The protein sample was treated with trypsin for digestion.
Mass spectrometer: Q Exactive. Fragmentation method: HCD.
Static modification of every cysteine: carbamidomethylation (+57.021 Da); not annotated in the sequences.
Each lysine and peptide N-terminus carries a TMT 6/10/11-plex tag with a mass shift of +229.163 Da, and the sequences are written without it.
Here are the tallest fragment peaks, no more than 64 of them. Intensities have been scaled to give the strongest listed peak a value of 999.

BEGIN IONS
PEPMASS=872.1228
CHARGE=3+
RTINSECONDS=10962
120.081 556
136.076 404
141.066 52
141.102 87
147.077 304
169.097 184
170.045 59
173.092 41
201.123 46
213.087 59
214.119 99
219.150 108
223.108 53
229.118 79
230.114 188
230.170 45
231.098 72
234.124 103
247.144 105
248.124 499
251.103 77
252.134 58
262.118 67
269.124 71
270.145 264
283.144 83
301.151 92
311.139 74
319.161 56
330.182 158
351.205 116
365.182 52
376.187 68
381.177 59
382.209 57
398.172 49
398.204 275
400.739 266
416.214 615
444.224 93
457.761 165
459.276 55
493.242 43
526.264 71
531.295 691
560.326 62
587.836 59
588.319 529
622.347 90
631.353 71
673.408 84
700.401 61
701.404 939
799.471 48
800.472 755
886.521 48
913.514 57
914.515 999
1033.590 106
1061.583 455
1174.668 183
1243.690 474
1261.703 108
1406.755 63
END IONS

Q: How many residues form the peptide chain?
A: 22 residues long.

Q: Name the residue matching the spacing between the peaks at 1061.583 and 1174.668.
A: They sit 113.085 apart, and that matches leucine or isoleucine (L/I) (residue mass 113.084).

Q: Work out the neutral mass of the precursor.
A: Evaluating 3 × (m/z − 1.00728) gives 2613.347 Da.

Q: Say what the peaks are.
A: 914.515 [b7], 701.404 [b5], 800.472 [b6], 416.214 [y4], 120.081 [F immonium], 588.319 [b4], 248.124 [y2], 1243.690 [b10-H2O], 1061.583 [b8], 136.076 [Y immonium], 147.077 [y1], 398.204 [y4-H2O], 270.145 [internal-PAT], 230.114 [y2-H2O], 169.097 [internal-PA], 1174.668 [b9], 1261.703 [b10], 219.150 [internal-FV-CO], 1033.590 [a8], 247.144 [internal-FV], 234.124 [internal-NF-CO], 214.119 [internal-VN], 301.151 [y3-H2O], 141.102 [internal-PA-CO], 673.408 [a5], 283.144 [internal-YF-CO], 229.118 [internal-VE], 251.103 [internal-SY], 311.139 [internal-YF], 231.098 [y2-NH3], 526.264 [y5-H2O], 376.187 [internal-FVE], 262.118 [internal-NF], 1406.755 [b11-H2O], 560.326 [a4], 252.134 [internal-PAT-H2O], 319.161 [y3], 459.276 [b3], 223.108 [internal-SY-CO], 398.172 [internal-SYF], 886.521 [a7], 201.123 [internal-LS], 230.170 [whole tag], 173.092 [internal-AT]

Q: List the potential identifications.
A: AGTELVNFLSYFVELGTQPATQ [99%]

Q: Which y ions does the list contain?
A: y1, y2, y3 and y4.

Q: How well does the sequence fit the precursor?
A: Calculated m/z: 872.1249; error: -2.4 ppm.